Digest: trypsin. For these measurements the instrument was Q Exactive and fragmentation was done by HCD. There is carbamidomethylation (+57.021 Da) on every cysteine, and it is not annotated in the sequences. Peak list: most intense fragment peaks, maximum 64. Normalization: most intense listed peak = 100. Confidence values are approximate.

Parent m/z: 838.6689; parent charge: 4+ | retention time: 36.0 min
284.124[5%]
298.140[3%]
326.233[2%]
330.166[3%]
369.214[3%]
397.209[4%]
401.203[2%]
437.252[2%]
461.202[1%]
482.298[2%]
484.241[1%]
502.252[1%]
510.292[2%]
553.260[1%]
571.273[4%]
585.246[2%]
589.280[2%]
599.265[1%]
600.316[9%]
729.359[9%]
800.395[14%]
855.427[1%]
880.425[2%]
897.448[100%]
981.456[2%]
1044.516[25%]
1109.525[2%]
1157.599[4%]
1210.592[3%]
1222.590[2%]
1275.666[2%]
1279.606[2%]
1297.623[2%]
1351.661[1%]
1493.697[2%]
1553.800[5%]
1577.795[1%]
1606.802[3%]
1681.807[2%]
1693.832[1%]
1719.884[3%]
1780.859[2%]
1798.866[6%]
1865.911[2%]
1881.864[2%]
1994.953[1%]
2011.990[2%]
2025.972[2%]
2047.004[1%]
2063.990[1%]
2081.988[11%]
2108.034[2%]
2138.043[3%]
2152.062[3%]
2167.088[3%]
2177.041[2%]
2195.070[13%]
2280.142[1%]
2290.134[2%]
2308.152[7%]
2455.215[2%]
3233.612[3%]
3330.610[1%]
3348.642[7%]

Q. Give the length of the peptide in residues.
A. The peptide is 30 residues long.

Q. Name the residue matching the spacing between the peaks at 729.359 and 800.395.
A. Difference 71.036, in line with alanine (A) (residue mass 71.037).

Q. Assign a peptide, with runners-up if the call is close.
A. SLEATSPLSAEKHSCTVPEGLLFPAEYYVR [high, 99%]

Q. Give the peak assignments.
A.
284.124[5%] int. PEG
298.140[3%] int. PAE
326.233[2%] n/a
330.166[3%] b_3
369.214[3%] int. PLSA
397.209[4%] int. PEGL
401.203[2%] b_4
437.252[2%] y_3
461.202[1%] int. PAEY
482.298[2%] n/a
484.241[1%] b_5-H2O
502.252[1%] b_5
510.292[2%] int. PEGLL
553.260[1%] n/a
571.273[4%] b_6-H2O
585.246[2%] n/a
589.280[2%] b_6
599.265[1%] n/a
600.316[9%] y_4
729.359[9%] y_5
800.395[14%] y_6
855.427[1%] n/a
880.425[2%] y_7-NH3
897.448[100%] y_7
981.456[2%] n/a
1044.516[25%] y_8
1109.525[2%] n/a
1157.599[4%] y_9
1210.592[3%] n/a
1222.590[2%] n/a
1275.666[2%] n/a
1279.606[2%] n/a
1297.623[2%] n/a
1351.661[1%] n/a
1493.697[2%] n/a
1553.800[5%] y_13
1577.795[1%] n/a
1606.802[3%] n/a
1681.807[2%] n/a
1693.832[1%] n/a
1719.884[3%] n/a
1780.859[2%] b_17-H2O
1798.866[6%] b_17
1865.911[2%] n/a
1881.864[2%] n/a
1994.953[1%] n/a
2011.990[2%] n/a
2025.972[2%] n/a
2047.004[1%] n/a
2063.990[1%] b_20-H2O
2081.988[11%] b_20
2108.034[2%] n/a
2138.043[3%] y_18
2152.062[3%] n/a
2167.088[3%] n/a
2177.041[2%] b_21-H2O
2195.070[13%] b_21
2280.142[1%] n/a
2290.134[2%] b_22-H2O
2308.152[7%] b_22
2455.215[2%] b_23
3233.612[3%] n/a
3330.610[1%] n/a
3348.642[7%] n/a

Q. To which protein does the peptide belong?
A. Partner and localizer of BRCA2 (PALB2, Q86YC2), residues 382 to 411.

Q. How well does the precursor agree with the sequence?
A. The m/z calculates to 838.6696, so the error is -0.8 ppm.

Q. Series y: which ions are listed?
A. y3, y4, y5, y6, y7, y8, y9, y13 and y18.

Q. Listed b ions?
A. b3, b4, b5, b6, b17, b20, b21, b22 and b23.